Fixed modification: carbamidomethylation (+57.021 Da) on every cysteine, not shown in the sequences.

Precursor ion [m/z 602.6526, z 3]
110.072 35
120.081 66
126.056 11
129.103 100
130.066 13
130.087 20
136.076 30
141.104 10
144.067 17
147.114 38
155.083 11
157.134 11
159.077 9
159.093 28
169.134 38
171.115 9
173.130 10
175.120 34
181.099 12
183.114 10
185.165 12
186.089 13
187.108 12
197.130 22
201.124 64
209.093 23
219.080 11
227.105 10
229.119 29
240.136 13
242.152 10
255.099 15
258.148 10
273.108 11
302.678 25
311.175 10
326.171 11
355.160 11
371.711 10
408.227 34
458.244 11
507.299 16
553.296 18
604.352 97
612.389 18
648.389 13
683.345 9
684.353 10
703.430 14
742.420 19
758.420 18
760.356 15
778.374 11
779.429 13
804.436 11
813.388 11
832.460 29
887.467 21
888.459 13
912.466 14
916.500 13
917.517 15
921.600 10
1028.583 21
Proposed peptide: [+42.0106]-ETFEKTPVEVPVGGFK - uncertain, 40%
Annotation:
110.072 35 n/a
120.081 66 imm F
126.056 11 n/a
129.103 100 y1-H2O
130.066 13 n/a
130.087 20 y1-NH3
136.076 30 n/a
141.104 10 n/a
144.067 17 a1
147.114 38 y1
155.083 11 n/a
157.134 11 n/a
159.077 9 n/a
159.093 28 n/a
169.134 38 n/a
171.115 9 n/a
173.130 10 n/a
175.120 34 n/a
181.099 12 n/a
183.114 10 n/a
185.165 12 n/a
186.089 13 n/a
187.108 12 n/a
197.130 22 n/a
201.124 64 n/a
209.093 23 n/a
219.080 11 n/a
227.105 10 n/a
229.119 29 n/a
240.136 13 n/a
242.152 10 n/a
255.099 15 b2-H2O
258.148 10 n/a
273.108 11 b2
302.678 25 y6^2
311.175 10 int(PVGG)
326.171 11 int(PVE)
355.160 11 n/a
371.711 10 n/a
408.227 34 y4
458.244 11 int(PVGGF)
507.299 16 y5
553.296 18 n/a
604.352 97 y6
612.389 18 n/a
648.389 13 n/a
683.345 9 n/a
684.353 10 n/a
703.430 14 n/a
742.420 19 n/a
758.420 18 y14-H2O^2
760.356 15 b6-H2O
778.374 11 b6
779.429 13 n/a
804.436 11 n/a
813.388 11 n/a
832.460 29 y8
887.467 21 n/a
888.459 13 n/a
912.466 14 n/a
916.500 13 n/a
917.517 15 n/a
921.600 10 n/a
1028.583 21 y10

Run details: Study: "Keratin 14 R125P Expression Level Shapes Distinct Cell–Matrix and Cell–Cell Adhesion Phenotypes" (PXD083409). Sample source (organism): Homo sapiens. Experimental condition: material: integrin adhesion complexes from keratinocytes; time: 72 h culture; extract: DTBP-crosslinked integrin adhesion complex isolation, in-gel trypsin digestion. Protease: trypsin. Instrument | Q Exactive HF.